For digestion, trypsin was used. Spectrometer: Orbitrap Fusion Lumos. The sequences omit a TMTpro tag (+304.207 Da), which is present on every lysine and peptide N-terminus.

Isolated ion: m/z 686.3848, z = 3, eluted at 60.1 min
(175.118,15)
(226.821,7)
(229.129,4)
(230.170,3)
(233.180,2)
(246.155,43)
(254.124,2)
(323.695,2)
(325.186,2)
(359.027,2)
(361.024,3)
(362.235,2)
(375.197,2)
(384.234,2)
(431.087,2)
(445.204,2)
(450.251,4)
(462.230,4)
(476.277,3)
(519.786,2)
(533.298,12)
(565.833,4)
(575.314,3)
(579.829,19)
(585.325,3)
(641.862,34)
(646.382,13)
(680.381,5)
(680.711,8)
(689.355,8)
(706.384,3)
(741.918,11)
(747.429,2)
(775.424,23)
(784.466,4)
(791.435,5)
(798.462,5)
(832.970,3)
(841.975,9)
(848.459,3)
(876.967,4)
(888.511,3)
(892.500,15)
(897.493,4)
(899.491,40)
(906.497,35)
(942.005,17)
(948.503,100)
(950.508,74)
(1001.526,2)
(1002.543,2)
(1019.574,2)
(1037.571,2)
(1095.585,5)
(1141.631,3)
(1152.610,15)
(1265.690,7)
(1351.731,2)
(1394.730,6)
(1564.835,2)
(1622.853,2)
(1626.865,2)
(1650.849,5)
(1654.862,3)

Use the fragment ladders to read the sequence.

Taking the precursor at m/z 686.3848 with its charge of 3+, we get a neutral mass of 2056.133 Da.

y series | from C-terminus | start H2O + H+ (19.018):
y1 175.118: +156.100 = R
y2 246.155: +71.037 = A
y3 375.197: +129.042 = E
y4 462.230: +87.033 = S
y5 575.314: +113.084 = L/I
y6 689.355: +114.041 = N
y8 899.491: +210.136 = a gap, perhaps L/I + P
Last y -> MH+ (whole peptide): 1157.65 = a gap, left open

b series read N-terminus first; origin at a proton (1.007):
b1 362.235: +361.228 = G with the terminal +304.21
b2 476.277: +114.042 = N
b3 533.298: +57.021 = G
b4 646.382: +113.084 = L/I
b5 775.424: +129.042 = E
b6 888.511: +113.087 = L/I
b 1002.543: +114.032 = perhaps N, or G + G

b 1002.543 plus y 899.491 differs from the neutral mass plus two protons by 156.11 = R

Reading, N- to C-terminus: GNGLEL<gap 114.032>R<gap 210.136>NLSEAR (unresolved stretches are given as masses). Each L may be isoleucine.

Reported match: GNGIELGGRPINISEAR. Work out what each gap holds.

114.032: GG, 114.043 by calculation
210.136: PI, 210.137 by calculation
Whole peptide: calculated 2056.135 Da, measured 2056.133.

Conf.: 99%
Peak identities:
y1 175.118
y2-NH3 229.129
y2 246.155
internal-PIN 325.186
b1 362.235
y3 375.197
internal-LGGR 384.234
y4-NH3 445.204
y8++ 450.251
y4 462.230
b2 476.277
y9-NH3++ 519.786
b3 533.298
y5 575.314
b9++ 579.829
y11++ 585.325
y12++ 641.862
b4 646.382
parent-H2O+++ 680.381
parent-NH3+++ 680.711
y6 689.355
y13++ 706.384
b12++ 741.918
a5 747.429
b5 775.424
y15++ 791.435
b13++ 798.462
b14-H2O++ 832.970
b14++ 841.975
y16++ 848.459
b6 888.511
b15-H2O++ 897.493
y8 899.491
b15++ 906.497
b8 1002.543
y10-NH3 1095.585
b9-NH3 1141.631
y11-NH3 1152.610
y12-NH3 1265.690
y13-NH3 1394.730
y15-NH3 1564.835